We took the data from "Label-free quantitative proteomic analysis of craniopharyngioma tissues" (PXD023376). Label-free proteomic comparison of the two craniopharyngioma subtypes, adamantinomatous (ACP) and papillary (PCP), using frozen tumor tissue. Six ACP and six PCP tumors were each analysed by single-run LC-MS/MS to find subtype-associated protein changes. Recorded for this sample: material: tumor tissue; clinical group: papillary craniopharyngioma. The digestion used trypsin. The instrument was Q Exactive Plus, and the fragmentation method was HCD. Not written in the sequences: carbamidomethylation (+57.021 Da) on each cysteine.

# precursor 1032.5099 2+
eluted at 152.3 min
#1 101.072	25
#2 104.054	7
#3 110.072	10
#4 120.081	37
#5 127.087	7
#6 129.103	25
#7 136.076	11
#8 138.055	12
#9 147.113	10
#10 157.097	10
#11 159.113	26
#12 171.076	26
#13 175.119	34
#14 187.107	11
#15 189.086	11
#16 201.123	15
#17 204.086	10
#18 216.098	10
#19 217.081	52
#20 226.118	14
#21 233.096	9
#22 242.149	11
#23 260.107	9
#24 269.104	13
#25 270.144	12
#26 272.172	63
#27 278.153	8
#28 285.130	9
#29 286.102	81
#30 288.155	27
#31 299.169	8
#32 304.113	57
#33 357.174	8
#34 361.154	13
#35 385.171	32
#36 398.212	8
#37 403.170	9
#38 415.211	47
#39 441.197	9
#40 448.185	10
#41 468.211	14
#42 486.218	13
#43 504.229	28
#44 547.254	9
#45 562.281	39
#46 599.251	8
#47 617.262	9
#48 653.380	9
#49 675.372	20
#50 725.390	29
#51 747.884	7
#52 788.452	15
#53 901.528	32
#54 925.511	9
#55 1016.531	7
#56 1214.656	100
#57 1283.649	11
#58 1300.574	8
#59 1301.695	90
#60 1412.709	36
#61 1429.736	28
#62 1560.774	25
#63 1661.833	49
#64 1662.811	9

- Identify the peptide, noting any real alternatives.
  {"SESVTMQSPTDILLFHMK": "99%"}

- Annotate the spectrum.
  101.072 [immonium Q], 104.054 [immonium M], 110.072 [immonium H], 120.081 [immonium F], 129.103 [y(1)-H2O], 147.113 [y(1)], 159.113 [internal SV-CO], 187.107 [internal SV], 189.086 [a(2)], 201.123 [internal VT], 216.098 [internal QS], 217.081 [b(2)], 233.096 [internal TM], 260.107 [internal MQ], 269.104 [internal HM], 270.144 [internal SVT-H2O], 278.153 [y(2)], 286.102 [b(3)-H2O], 288.155 [internal SVT], 304.113 [b(3)], 361.154 [internal TMQ], 385.171 [b(4)-H2O], 415.211 [y(3)], 448.185 [internal TMQS], 486.218 [b(5)-H2O], 504.229 [b(5)], 562.281 [y(4)], 617.262 [b(6)-H2O], 653.380 [internal PTDILL], 788.452 [y(6)], 901.528 [y(7)], 1214.656 [y(10)], 1301.695 [y(11)], 1412.709 [y(12)-NH3], 1429.736 [y(12)], 1560.774 [y(13)], 1661.833 [y(14)]

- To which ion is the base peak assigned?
  The signal at m/z 1214.656 is annotated y(10): the last 10 residues (PTDILLFHMK), charge 1+.

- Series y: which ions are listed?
  y1, y2, y3, y4, y6, y7, y10, y11, y12, y13 and y14.